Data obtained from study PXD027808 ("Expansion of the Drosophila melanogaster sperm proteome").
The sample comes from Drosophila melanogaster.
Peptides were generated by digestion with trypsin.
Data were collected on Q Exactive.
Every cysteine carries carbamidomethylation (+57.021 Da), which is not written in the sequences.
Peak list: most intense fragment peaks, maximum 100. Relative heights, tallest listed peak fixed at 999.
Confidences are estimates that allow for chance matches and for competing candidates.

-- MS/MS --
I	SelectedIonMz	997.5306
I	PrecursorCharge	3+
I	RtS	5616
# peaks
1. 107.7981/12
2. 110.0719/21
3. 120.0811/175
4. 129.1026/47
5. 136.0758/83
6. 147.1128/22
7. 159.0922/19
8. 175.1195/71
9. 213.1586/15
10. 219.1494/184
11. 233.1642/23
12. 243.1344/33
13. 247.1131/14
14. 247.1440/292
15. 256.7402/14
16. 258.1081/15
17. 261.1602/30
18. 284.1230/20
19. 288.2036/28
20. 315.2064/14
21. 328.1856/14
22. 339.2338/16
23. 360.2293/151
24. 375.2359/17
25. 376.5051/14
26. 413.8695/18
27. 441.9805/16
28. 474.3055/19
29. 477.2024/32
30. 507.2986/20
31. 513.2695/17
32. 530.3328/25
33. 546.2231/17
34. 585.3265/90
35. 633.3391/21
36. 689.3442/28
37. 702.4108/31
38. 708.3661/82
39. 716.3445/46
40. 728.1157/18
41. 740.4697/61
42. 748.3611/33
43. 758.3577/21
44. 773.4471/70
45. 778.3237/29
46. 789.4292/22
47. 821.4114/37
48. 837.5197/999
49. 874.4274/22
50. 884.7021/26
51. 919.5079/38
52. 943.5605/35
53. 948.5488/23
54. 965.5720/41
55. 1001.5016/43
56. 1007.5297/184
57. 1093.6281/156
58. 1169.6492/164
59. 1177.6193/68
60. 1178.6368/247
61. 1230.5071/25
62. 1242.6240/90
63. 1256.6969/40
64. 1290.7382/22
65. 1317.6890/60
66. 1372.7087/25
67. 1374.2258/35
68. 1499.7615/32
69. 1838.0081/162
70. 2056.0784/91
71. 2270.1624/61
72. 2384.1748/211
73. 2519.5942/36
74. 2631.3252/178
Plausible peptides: {"FVIFVDDVSMPLKENYGAQPPIELLR": "very high, 99%"}
PTMs: none
Share of listed intensity explained: 60%
Bond coverage: 15 of 25
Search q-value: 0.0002
Protein: Dynein axonemal heavy chain 7 (Dhc36C, A0A6H2EJG3)
Taxon: Drosophila melanogaster
Neutral mass: 2989.570 Da
Order not fixed by the main ion series: F1-V2, V5-D6, D7-V8, S9-M10, P11-K13, E14-N15, G17-A18, P21-I22, E23-L24
Peak labels:
y1	175.1195
y2	288.2036
y4	530.3328
y6	740.4697
y7	837.5197
y8	965.5720
y10	1093.6281
y11	1256.6969
y13	1499.7615
y16	1838.0081
y16 2+	919.5079
y18	2056.0784
y20	2270.1624
y22 2+	1242.6240
y23	2631.3252
y24 2+	1372.7087
b2	247.1440
b3	360.2293
b4	507.2986
y8-NH3	948.5488
a2	219.1494
int(VI)	213.1586
int(IF-CO)	233.1642
int(IE)	243.1344
int(IF)	261.1602
imm(F)	120.0811
imm(Y)	136.0758